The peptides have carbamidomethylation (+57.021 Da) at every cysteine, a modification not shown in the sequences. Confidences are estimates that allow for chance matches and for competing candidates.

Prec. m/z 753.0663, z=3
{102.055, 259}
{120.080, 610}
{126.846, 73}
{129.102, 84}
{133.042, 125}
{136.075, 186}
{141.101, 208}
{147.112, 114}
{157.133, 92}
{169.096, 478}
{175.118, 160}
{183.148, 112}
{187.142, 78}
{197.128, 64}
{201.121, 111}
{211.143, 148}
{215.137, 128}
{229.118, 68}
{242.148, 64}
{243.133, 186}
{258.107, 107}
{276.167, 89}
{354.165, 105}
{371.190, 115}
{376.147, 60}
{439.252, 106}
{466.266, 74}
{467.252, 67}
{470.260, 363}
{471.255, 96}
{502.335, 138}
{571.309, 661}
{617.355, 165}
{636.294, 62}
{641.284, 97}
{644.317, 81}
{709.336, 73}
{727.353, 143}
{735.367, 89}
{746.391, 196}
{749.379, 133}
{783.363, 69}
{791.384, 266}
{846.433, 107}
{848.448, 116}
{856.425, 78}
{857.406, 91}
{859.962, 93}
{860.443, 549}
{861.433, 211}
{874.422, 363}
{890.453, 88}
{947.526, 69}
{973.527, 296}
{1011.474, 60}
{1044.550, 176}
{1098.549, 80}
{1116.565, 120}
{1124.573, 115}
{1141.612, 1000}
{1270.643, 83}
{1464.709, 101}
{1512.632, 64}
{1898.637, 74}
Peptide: QELLEGGFLEPAINEDLLTR 90%
Theoretical neutral mass: 2256.1638 Da | Intensity explained: 69% | Cleavages seen: 14 of 19 | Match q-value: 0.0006 | Neutral mass: 2256.177 Da
Matched peaks: 175.118 (y1); 276.167 (y2); 502.335 (y4); 617.355 (y5); 746.391 (y6); 860.443 (y7); 973.527 (y8); 1044.550 (y9); 1141.612 (y10); 571.309 (y10^2+); 1270.643 (y11); 258.107 (b2); 371.190 (b3); 727.353 (b7); 874.422 (b8); 1116.565 (b10); 1124.573 (y10-NH3); 354.165 (b3-NH3); 466.266 (b4-H2O); 467.252 (b4-NH3); 709.336 (b7-H2O); 856.425 (b8-H2O); 857.406 (b8-NH3); 1098.549 (b10-H2O); 846.433 (a8); 141.101 (PA-CO internal); 169.096 (PA internal); 187.142 (LT-CO internal); 197.128 (LT-H2O internal); 201.121 (DL-CO internal); 215.137 (LT internal); 229.118 (DL internal); 243.133 (EL internal); 102.055 (Imm-E); 120.080 (Imm-F)

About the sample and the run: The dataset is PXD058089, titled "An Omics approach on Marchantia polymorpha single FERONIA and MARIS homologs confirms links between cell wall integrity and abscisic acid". Organism(s): Marchantia polymorpha. Conditions of this sample: run type: fraction series; material: thallus with rhizoids; pooled conditions: Tak-1, Tak-2, Mpfer-1, Mpmri-1; extract: strong cation exchange fractionation; fraction: SCX fraction 6. Protease: trypsin. These are HCD spectra acquired on Q Exactive Plus.